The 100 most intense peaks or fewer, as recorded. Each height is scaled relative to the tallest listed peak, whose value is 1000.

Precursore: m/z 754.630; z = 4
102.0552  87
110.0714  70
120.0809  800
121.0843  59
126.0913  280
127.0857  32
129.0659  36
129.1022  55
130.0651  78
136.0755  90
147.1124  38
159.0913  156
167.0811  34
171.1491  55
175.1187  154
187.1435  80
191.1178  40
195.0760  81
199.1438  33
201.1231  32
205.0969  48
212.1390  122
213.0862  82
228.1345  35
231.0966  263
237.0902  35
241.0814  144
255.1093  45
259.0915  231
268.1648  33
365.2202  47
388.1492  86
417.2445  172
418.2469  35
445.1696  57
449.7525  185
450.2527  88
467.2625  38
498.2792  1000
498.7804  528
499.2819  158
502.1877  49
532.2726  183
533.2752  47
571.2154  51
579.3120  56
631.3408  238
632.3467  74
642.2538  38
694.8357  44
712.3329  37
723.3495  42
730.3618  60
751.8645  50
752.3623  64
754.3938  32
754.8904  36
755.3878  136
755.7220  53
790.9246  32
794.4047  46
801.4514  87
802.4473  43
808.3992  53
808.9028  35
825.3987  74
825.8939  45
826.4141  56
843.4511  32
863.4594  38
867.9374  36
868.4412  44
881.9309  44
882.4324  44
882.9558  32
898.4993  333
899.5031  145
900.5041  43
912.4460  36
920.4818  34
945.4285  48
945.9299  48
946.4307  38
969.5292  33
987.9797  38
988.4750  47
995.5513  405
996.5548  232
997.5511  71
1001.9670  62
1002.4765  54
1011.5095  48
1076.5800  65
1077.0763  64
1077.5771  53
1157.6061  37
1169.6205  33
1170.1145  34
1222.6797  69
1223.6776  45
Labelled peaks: 102.0552 a(1) | 110.0714 Imm-H | 120.0809 Imm-F | 121.0843 Imm-F iso1 | 126.0913 Imm-K(ac)-NH3 | 159.0913 Imm-W | 175.1187 y(1) | 205.0969 int(FG) | 228.1345 int(QV) | 231.0966 a(2) | 241.0814 b(2)-H2O | 259.0915 b(2) | 268.1648 int(PK[Acetyl]) | 365.2202 int(PPK[Acetyl]) | 388.1492 b(3)-H2O | 417.2445 y(3) | 418.2469 y(3) iso1 | 445.1696 b(4)-H2O | 449.7525 y(7)++ | 450.2527 y(7)++ iso1 | 498.2792 y(8)++ | 498.7804 y(8)++ iso1 | 499.2819 y(8)++ iso2 | 502.1877 b(5)-H2O | 532.2726 y(4) | 533.2752 y(4) iso1 | 579.3120 int(PPK[Acetyl]VD) | 631.3408 y(5) | 632.3467 y(5) iso1 | 801.4514 y(6) | 898.4993 y(7) | 899.5031 y(7) iso1 | 900.5041 y(7) iso2 | 945.4285 b(18)-H2O++ | 945.9299 b(18)-H2O++ iso1 | 946.4307 b(18)-H2O++ iso2 | 995.5513 y(8) | 996.5548 y(8) iso1 | 997.5511 y(8) iso2 | 1001.9670 b(19)-H2O++ | 1002.4765 b(19)-H2O++ iso1 | 1076.5800 y(19)++ | 1077.0763 y(19)++ iso1 | 1077.5771 y(19)++ iso2 | 1169.6205 y(20)++ | 1170.1145 y(20)++ iso1 | 1222.6797 y(11) | 1223.6776 y(11) iso1
Putative peptide: EEFGGSAWSQVIHDHLGGLPPK[Acetyl]VDLER 0.90
Molecular formula: C135H203N37O42
Calculated monoisotopic mass: 3014.4886 Da
Intensity explained: 74%
Bond coverage: 11 of 26
Taxon: Streptomyces coelicolor
Observed mass: 3014.491 Da

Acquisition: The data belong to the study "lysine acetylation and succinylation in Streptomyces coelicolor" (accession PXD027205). organism=Streptomyces coelicolor. Protease: trypsin. The instrument was Q Exactive HF-X, and the fragmentation method was HCD.